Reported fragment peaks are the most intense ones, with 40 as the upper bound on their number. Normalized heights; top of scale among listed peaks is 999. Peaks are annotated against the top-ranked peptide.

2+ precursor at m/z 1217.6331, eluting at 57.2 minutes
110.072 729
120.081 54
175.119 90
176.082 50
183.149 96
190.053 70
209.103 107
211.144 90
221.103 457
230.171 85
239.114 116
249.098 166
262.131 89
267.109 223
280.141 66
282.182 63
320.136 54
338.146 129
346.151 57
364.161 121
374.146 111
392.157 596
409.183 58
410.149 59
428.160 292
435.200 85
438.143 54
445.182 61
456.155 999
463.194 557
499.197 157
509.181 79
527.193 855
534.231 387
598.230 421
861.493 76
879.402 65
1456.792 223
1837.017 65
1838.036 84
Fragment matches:
ion	m/z
y1	175.119
y7	861.493
y13	1456.792
b1	190.053
b3	456.155
b4	527.193
b5	598.230
b8	879.402
b3-64	392.157
b3-18	438.143
b4-64	463.194
b4-18	509.181
b5-64	534.231
a3	428.160
a4	499.197
internal PL-28	183.149
internal HA	209.103
internal PL	211.144
internal EH-28	239.114
internal EH-18	249.098
internal EH	267.109
internal HAA	280.141
internal APL	282.182
internal EHA-18	320.136
internal EHA	338.146
internal EHAA	409.183
immonium H	110.072
immonium F	120.081
Match: [Acetyl]-M[Oxidation]EHAAPLAVPLGQAEVFQALQR
Estimated probability: 90%
Chemical formula: C108H172N30O32S
Monoisotopic mass: 2433.2475 Da
Mass error: +1.7 ppm
Explained intensity: 84%
Cleavages seen: 8 of 21
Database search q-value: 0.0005
Source protein: THO complex subunit 6 homolog (Thoc6, Q5U4D9)
Measured neutral mass: 2433.252 Da
Order taken from the database: E2-H3, P6-A8, P10-E15, V16-Q21

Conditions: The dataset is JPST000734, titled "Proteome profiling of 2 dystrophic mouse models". Sample from Mus musculus. Conditions of this sample: strain: C57BL/6 background; material: tibialis anterior muscle; health: mixed: healthy and Duchenne muscular dystrophy models; time: 80 weeks of age; multiplexed genotypes: wild type, mdx, mdx52 (3 mice each); fraction: IEF fraction 45. Proteolysis: trypsin. These are HCD spectra acquired on Q Exactive.